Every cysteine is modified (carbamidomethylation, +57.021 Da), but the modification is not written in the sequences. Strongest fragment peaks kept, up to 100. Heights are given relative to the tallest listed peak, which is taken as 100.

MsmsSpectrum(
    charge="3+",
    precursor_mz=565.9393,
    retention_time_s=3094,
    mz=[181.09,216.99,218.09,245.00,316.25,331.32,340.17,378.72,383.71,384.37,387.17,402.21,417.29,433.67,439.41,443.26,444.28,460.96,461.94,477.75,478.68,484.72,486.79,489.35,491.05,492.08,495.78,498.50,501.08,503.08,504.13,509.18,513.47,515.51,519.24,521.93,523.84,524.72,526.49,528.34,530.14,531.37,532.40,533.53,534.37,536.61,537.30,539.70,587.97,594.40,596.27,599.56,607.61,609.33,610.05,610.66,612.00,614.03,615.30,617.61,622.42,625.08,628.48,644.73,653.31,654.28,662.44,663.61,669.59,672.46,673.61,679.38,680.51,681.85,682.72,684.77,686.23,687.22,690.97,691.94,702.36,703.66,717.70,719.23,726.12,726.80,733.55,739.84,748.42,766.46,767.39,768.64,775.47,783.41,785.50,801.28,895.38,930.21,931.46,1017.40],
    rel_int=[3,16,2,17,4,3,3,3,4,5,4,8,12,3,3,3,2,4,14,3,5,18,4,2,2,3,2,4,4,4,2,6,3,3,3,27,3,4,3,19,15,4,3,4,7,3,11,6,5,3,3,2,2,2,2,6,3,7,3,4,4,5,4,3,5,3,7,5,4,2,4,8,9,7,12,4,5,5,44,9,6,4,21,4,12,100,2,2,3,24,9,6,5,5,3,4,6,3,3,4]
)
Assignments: {"417.29": "y4+", "679.38": "y6+", "766.46": "y7+", "895.38": "y8+", "690.97": "y13++", "726.80": "y14++", "484.72": "y14+++", "245.00": "b2+", "316.25": "b3+", "702.36": "b7+", "801.28": "b8+", "1017.40": "b10+", "216.99": "a2+", "767.39": "y7+ isotope"}
Ranking: {"DEAGSKNVESMMAKAK": "99%"}
Modified residues: none
Molecular formula: C68H118N20O26S2
Calculated mass: 1694.7968 Da
Precursor mass error: -0.4 ppm
Matched intensity: 38%
Taxon: Schizosaccharomyces pombe
Peptide ends: one end was not made by the enzyme
Order not fixed by the main ion series: D1-E2, G4-N7, A13-K16

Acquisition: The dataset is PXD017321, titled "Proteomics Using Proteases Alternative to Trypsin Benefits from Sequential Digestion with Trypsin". Species: Schizosaccharomyces pombe OY26. Conditions of this sample: strain: oy26; material: whole cell lysate; extract: in-gel digest with AspN. Proteolysis was carried out with Asp-N. Instrument: LTQ Orbitrap Elite; fragmentation: CID. Fragment masses are of low resolution, good to about 0.5 m/z.